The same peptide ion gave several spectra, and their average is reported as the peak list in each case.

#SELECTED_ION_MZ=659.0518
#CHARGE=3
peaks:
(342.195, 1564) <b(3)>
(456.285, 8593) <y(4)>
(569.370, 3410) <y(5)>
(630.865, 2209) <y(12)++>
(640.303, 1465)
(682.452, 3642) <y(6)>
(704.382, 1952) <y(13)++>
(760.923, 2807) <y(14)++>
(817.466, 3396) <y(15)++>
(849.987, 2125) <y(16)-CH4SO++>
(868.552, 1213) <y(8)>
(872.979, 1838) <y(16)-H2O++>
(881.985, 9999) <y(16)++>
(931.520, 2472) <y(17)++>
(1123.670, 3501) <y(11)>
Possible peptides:
* LVELLM[+15.9949]HPSASVLIPALR, 0.99
PTMs: oxidation on M6; Theoretical neutral mass: 1974.1336 Da; Share of listed intensity explained: 97%; Residues the ladder does not order: P8-A10, S11-V12, P15-R18

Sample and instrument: This one is from Zea mays. The fragments were produced by CID.